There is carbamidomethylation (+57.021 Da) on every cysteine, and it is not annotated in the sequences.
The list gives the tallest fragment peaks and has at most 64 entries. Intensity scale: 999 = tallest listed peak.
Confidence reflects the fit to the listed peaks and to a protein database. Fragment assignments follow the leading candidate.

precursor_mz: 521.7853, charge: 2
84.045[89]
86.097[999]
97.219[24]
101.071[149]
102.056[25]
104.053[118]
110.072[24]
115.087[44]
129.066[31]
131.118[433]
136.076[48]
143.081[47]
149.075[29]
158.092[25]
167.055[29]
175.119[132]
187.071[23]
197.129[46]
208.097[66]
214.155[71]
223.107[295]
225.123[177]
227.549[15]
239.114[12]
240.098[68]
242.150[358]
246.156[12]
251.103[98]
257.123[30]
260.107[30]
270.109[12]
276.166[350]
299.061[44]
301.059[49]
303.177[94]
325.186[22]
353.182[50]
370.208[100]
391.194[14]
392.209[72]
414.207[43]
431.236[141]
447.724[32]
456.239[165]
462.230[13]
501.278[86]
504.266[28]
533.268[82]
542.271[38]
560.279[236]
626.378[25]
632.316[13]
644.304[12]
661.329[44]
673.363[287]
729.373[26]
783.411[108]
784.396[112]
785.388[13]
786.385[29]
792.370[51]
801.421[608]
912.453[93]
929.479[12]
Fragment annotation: 175.119 (y1 +R), 246.156 (y2 +A), 303.177 (y3 +G), 431.236 (y4 +Q), 560.279 (y5 +E), 673.363 (y6 +I), 801.421 (y7 +Q), 929.479 (y8 +Q), 242.150 (b2 +LQ), 370.208 (b3 +Q), 158.092 (y1-NH3), 414.207 (y4-NH3), 542.271 (y5-H2O), 783.411 (y7-H2O), 784.396 (y7-NH3), 392.209 (y7-H2O²⁺), 912.453 (y8-NH3), 456.239 (y8-H2O²⁺), 225.123 (b2-NH3), 353.182 (b3-NH3), 214.155 (a2), 129.066 (int(GA)), 257.123 (int(QQ)), 84.045 (immonium E-H2O), 86.097 (immonium L/I), 101.071 (immonium Q), 102.056 (immonium E)
Matches:
  LQQIEQGAR [99%]
Elemental formula: C43H75N15O15
Calculated monoisotopic mass: 1041.5567 Da
Explained intensity: 64%
Cleavages seen: 8 of 8
From protein: Lipoprotein (MXAN_2837, Q1D8H5)
Location: 102-110
Observed mass: 1041.556 Da
Stretches of unproven order: none

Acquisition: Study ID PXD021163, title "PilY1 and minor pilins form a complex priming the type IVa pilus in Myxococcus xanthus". Taxon: Myxococcus xanthus DK 1622. Conditions of this sample: strain: DK1622 derivative. Digested with trypsin. Data acquired on Q Exactive.